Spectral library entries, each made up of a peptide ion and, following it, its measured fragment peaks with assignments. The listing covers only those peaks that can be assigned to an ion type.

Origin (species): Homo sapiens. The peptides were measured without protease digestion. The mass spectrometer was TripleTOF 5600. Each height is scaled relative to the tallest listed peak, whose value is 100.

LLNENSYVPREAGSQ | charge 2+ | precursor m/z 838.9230
147.079 3 y1
199.184 11 a2
216.102 4 y2-H2O
226.086 6 int NE-H2O
227.179 9 b2
244.096 8 int NE
341.219 5 b3
357.178 3 int LNE
358.138 4 int NEN
470.265 4 b4
647.325 3 y6
726.354 4 y7-H2O
727.331 7 y7-NH3
744.367 100 y7
843.438 26 y8
916.444 5 b8-NH3
933.474 4 b8
1006.487 23 y9
1093.539 24 y10
1190.548 9 y11-NH3
1207.573 27 y11
1336.628 13 y12
1337.652 3 y12 isotope
1433.619 5 y13-NH3
1450.669 17 y13
Conf.: 99%

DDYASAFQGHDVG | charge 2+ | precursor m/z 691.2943
231.063 95 b2
394.123 36 b3
409.185 39 y4-H2O
484.212 38 y5
759.345 52 y7
830.374 65 y8
917.416 100 y9
988.459 59 y10
Conf.: 99%

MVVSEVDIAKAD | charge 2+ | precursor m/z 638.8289
104.057 10 a1
200.142 14 int AK
203.124 100 a2
217.084 15 int SE
229.122 12 int EV
231.118 69 b2
316.155 11 y3-NH3
330.187 12 b3
333.180 28 y3
404.218 28 y4
431.181 15 int SEVD
517.298 9 y5
615.304 10 y6-NH3
632.329 20 y6
731.402 18 y7
860.428 9 y8
947.465 50 y9
1046.538 68 y10
1047.524 7 y10 isotope
1276.653 22 precursor
Conf.: 99%